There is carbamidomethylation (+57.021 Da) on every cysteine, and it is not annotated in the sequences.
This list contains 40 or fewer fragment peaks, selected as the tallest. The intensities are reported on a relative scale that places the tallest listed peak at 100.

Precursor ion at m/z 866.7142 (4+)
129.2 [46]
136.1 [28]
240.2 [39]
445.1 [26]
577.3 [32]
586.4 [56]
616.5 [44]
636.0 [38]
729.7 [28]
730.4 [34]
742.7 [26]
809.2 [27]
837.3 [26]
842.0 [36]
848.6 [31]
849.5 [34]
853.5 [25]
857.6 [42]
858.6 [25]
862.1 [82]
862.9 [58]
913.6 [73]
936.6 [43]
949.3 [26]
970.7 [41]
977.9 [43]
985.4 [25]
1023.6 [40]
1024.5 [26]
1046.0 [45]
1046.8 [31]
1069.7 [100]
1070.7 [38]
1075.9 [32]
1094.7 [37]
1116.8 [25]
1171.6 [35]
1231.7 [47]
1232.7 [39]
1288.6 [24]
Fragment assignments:
  1069.7 y28+++
  862.1 p-H2O++++
  913.6 y16++
  1231.7 y11
  1046.0 y27+++
  616.5 y11++
  977.9 y25+++
  936.6 y8
  970.7 y17++
  1023.6 y9
  240.2 b2-H2O
  1232.7 y11 isotope
  1094.7 y10
  577.3 y15+++
  837.3 b22-H2O+++
  1024.5 y9 isotope
  1116.8 b19++
Putative IDs: {"EKAGFSWIEVTFKNPLVWVHASPEHVVVTR picked at isotope +1": "good"}
PTMs: none | Formula: C163H244N42O42 | Matched intensity: 50% | Bond coverage: 10 of 29 | Source protein: Inter-alpha-trypsin inhibitor heavy chain H4 (ITIH4, Q14624) | Observed mass: 3462.828 Da (M+1 peak)

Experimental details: Sampled organism(s): Homo sapiens. Sample details: material: cerebrospinal fluid. Digested with trypsin. Measured on Orbitrap Fusion Lumos (HCD). The fragment scans are low resolution (about ±0.5 m/z).